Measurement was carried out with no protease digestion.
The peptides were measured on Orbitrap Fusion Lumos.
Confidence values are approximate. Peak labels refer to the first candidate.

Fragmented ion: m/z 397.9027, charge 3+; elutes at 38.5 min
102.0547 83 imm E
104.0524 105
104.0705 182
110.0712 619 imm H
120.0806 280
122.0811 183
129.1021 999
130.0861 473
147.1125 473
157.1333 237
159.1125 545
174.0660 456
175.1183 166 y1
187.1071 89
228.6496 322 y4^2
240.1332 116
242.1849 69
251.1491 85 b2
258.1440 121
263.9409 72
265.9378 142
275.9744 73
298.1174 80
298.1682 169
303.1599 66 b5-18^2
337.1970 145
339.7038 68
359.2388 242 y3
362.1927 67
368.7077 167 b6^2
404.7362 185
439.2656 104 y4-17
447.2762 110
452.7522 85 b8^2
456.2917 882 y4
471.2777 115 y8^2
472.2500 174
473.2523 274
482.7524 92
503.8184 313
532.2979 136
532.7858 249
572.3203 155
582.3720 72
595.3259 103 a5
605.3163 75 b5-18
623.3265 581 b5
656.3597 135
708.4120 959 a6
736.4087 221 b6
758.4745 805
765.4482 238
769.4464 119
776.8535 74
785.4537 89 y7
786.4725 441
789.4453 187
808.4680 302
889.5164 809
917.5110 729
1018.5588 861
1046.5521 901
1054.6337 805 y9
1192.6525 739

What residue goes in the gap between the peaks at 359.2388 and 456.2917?
The interval measures 97.0529 and matches proline (P), residue mass 97.0528.

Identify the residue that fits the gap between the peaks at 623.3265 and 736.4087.
The two peaks differ by 113.0822; this matches leucine or isoleucine (L/I), residue mass 113.0841.

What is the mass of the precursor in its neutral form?
Subtract 1.00728 from the m/z and multiply the result by 3: 1190.686 Da.

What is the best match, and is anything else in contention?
{"HIRESLPALR": "high"}

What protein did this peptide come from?
Dynamin-2 (DNM2, P50570), residues 288 to 297.

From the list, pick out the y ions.
y1, y3, y4, y7, y8 and y9.

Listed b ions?
b2, b5, b6 and b8.

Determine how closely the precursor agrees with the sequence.
We calculate m/z 397.9034, so the error is -1.8 ppm.